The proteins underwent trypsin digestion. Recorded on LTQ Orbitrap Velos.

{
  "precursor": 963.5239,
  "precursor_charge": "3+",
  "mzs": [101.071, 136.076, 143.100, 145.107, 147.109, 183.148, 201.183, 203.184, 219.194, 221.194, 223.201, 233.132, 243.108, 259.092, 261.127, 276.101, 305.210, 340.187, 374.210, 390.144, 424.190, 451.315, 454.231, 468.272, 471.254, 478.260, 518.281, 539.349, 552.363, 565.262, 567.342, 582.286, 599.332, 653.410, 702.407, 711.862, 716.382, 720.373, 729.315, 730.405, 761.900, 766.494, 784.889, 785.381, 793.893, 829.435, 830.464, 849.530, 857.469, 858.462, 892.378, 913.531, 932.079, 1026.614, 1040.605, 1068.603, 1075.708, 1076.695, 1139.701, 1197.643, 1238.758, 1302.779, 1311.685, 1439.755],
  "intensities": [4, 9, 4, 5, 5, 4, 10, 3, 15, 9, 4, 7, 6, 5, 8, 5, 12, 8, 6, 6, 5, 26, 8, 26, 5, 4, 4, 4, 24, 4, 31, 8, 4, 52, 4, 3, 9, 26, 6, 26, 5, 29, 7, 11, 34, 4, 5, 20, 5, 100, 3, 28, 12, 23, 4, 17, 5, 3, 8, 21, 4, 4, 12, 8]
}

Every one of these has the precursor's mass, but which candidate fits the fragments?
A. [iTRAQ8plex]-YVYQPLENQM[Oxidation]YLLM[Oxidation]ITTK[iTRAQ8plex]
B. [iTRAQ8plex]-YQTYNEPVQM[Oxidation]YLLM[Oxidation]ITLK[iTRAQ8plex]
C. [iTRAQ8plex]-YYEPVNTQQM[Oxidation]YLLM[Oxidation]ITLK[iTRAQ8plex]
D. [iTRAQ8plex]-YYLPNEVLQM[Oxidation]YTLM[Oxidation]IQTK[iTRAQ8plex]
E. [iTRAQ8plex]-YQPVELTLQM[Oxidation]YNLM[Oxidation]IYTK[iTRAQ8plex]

The answer is A, [iTRAQ8plex]-YVYQPLENQM[Oxidation]YLLM[Oxidation]ITTK[iTRAQ8plex].

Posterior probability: 99%
Ion assignments: imm. Q = 101.071, imm. Y = 136.076, internal-LM[Oxidation]-CO = 233.132, internal-NQ = 243.108, internal-LM[Oxidation] = 261.127, internal-QM[Oxidation] = 276.101, tag ion = 305.210, internal-PLE = 340.187, internal-LLM[Oxidation] = 374.210, internal-NQM[Oxidation] = 390.144, internal-M[Oxidation]YL = 424.190, y1 = 451.315, internal-PLEN = 454.231, b1 = 468.272, a2 = 539.349, y2 = 552.363, b2 = 567.342, internal-PLENQ = 582.286, y3 = 653.410, a3 = 702.407, b3 = 730.405, y4 = 766.494, a4 = 830.464, y5-CH4SO = 849.530, b4 = 858.462, y5 = 913.531, y6 = 1026.614, a6 = 1040.605, b6 = 1068.603, y7 = 1139.701, b7 = 1197.643, y8-CH4SO = 1238.758, b8 = 1311.685, b9 = 1439.755